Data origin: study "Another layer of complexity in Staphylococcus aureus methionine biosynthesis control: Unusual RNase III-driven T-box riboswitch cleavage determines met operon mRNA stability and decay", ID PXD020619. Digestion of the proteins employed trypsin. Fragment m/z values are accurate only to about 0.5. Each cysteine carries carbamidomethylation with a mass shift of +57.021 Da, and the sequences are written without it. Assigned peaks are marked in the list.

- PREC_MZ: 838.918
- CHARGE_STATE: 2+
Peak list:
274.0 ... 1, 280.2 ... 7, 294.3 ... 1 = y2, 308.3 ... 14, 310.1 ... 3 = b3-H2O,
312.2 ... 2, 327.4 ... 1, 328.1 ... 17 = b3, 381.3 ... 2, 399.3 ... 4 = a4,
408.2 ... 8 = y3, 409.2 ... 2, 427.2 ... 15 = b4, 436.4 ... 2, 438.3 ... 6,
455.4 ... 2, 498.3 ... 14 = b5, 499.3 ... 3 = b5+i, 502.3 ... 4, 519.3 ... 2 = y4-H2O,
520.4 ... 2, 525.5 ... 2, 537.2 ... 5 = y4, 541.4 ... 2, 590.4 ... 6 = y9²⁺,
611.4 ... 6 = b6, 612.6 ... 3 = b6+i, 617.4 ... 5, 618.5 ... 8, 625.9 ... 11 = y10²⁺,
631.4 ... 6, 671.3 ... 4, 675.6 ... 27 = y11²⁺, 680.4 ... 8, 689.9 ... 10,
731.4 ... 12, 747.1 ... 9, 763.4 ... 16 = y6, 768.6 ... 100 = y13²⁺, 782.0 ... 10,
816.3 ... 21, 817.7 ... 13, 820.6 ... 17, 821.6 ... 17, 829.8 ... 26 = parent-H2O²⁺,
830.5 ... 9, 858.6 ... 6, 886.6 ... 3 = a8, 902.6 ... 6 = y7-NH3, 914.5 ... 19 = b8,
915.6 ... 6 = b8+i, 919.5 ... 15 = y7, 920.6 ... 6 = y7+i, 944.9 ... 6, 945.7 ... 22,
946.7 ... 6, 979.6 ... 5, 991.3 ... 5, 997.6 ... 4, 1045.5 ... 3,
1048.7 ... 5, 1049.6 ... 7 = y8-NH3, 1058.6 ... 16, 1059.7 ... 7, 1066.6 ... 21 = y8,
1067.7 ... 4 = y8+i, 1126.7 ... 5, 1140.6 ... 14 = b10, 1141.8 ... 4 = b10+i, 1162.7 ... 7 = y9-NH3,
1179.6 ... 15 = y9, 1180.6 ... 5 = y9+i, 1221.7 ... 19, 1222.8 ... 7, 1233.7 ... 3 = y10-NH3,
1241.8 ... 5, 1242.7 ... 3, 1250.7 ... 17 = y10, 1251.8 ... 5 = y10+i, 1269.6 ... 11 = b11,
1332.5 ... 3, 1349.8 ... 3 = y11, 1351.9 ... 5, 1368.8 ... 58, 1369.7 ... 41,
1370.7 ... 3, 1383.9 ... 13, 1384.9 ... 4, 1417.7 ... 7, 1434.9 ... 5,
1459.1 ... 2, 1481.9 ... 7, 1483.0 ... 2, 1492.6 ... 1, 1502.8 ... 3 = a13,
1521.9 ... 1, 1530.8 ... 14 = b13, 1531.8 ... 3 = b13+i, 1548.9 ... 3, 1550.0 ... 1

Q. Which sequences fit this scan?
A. {"(+26.02)-DGEVALFRPEENFK": "strong"}

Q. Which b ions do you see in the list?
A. b3, b4, b5, b6, b8, b10, b11 and b13.

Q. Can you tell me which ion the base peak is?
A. m/z 768.6 = y13²⁺; the last 13 residues (GEVALFRPEENFK), charge 2+.

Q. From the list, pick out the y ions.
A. y2, y3, y4, y6, y7, y8, y9, y10, y11 and y13.